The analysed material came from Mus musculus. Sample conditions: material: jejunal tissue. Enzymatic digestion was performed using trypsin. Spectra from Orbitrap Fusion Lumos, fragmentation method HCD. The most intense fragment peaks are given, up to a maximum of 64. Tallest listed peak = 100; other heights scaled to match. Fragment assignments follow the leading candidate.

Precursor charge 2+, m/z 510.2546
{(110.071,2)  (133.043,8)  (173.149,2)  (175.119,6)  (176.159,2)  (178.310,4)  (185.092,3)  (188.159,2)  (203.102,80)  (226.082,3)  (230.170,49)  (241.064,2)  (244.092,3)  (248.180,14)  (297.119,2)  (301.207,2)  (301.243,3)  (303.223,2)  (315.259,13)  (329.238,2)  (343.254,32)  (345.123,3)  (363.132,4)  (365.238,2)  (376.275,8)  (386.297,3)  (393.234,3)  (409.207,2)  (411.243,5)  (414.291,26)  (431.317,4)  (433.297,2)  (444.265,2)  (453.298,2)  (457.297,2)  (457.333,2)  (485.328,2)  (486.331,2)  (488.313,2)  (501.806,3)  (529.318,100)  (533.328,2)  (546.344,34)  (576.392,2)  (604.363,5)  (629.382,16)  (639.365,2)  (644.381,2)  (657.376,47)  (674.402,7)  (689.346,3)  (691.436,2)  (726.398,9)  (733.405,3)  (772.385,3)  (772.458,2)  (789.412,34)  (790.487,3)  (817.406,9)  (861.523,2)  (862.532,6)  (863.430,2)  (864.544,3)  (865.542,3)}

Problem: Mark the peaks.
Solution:
mz,ion
203.102,y2 +PS
363.132,y3 +C[Carbamidomethyl]
343.254,b1 +[TMT6plex]-I
414.291,b2 +A
529.318,b3 +D
657.376,b4 +Q
817.406,b5 +C[Carbamidomethyl]
185.092,y2-H2O
345.123,y3-H2O
639.365,b4-H2O
315.259,a1
386.297,a2
629.382,a4
789.412,a5
244.092,int DQ
133.043,C(cam) immonium
230.170,tag ion

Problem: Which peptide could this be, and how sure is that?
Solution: [TMT6plex]-IADQC[Carbamidomethyl]PS - strong

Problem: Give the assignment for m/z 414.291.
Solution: Peak m/z 414.291 -> b2: the first 2 residues (IA), charge 1+.

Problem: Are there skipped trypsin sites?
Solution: None.

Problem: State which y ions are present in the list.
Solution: y2 and y3.

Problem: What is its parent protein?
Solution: Fructose-bisphosphate aldolase B (Aldob, Q91Y97), residues 154 to 160.